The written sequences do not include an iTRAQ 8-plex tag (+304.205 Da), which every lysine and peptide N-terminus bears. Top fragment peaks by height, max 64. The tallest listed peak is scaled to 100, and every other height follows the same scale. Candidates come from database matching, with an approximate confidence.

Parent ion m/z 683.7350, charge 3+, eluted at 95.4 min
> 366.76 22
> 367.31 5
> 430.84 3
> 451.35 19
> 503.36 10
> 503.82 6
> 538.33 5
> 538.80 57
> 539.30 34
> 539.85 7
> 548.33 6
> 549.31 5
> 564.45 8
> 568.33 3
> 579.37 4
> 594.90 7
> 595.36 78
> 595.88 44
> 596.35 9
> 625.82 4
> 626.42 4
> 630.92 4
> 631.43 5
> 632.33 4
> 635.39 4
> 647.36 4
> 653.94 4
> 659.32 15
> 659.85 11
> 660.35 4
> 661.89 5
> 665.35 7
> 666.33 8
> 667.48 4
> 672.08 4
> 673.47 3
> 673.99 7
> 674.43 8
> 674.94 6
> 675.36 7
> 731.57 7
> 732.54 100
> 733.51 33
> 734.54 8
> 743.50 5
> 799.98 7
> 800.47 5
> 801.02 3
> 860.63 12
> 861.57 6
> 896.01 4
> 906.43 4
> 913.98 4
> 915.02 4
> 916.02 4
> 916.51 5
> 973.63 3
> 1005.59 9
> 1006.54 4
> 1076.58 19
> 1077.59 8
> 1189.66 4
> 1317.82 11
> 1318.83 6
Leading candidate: GDVTTQVALQPALK, high, 99%
PTMs: only the fixed ones | Calculated mass: 2048.2091 Da | Precursor error: -12.6 ppm | Share of listed intensity explained: 62% | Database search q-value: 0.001 | Source protein: Superoxide dismutase [Mn], mitochondrial (Sod2, P07895)
Peak annotations: 366.76 [y4^2]; 430.84 [y5^2]; 451.35 [y1]; 503.36 [b7^2]; 538.80 [b8^2]; 548.33 [a3]; 564.45 [y2]; 595.36 [b9^2]; 635.39 [y3]; 659.85 [b10^2]; 732.54 [y4]; 733.51 [y4 iso1]; 743.50 [b12^2]; 799.98 [b13^2]; 860.63 [y5]; 861.57 [y5 iso1]; 906.43 [b6]; 973.63 [y6]; 1005.59 [b7]; 1006.54 [b7 iso1]; 1076.58 [b8]; 1077.59 [b8 iso1]; 1189.66 [b9]; 1317.82 [b10]; 1318.83 [b10 iso1]

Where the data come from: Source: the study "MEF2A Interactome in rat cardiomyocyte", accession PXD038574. The analysed material came from Rattus norvegicus. Experimental condition: strain: Sprague Dawley; material: primary neonatal cardiomyocytes; treatment: anti-Flag immunoprecipitation; medium: DMEM/F12 with 10% fetal bovine serum; mixed conditions: 3 Flag-MEF2A transfected and 3 non-transfected control IPs. Protease used: trypsin. The spectra come from Orbitrap Fusion, and fragmentation was by CID. The fragment scans are low resolution (about ±0.5 m/z).